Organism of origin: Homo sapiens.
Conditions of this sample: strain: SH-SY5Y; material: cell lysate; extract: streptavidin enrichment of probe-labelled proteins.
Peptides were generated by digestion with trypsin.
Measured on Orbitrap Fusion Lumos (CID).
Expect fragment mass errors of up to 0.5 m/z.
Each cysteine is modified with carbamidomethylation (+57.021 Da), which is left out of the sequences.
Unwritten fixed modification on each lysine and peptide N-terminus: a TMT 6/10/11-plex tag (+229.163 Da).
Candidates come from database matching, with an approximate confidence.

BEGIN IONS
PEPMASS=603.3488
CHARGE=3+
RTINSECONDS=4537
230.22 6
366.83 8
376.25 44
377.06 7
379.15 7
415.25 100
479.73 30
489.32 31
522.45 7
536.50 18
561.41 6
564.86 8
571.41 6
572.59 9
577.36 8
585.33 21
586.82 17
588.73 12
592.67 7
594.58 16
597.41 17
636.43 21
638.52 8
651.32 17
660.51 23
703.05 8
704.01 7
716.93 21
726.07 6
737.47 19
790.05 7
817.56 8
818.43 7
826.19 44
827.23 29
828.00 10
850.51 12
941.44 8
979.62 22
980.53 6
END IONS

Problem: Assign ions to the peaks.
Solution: y1 +K = 376.25 | y2 +I = 489.32 | y3 +F = 636.43 | y4 +T = 737.47 | y5 +L = 850.51 | y6 +E = 979.62 | b3 +AQR = 585.33 | b5^2 +ED = 415.25 | b6^2 +E = 479.73 | b7^2 +L = 536.50 | b8^2 +T = 586.82 | b9^2 +F = 660.51 | b10^2 +I = 716.93 | b6-NH3 = 941.44 | b9-H2O^2 = 651.32 | parent-H2O^3 = 597.41 | y1 13C = 377.06 | y6 13C = 980.53

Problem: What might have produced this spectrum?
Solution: AQREDELTFIK
Certainty: 0.99
Also possible: none

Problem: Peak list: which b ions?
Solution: b3, b5, b6, b7, b8, b9 and b10.

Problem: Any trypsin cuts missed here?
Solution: 1, namely after R3.

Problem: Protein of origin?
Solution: 1-phosphatidylinositol 4,5-bisphosphate phosphodiesterase gamma-1 (PLCG1, P19174), residues 804 to 814.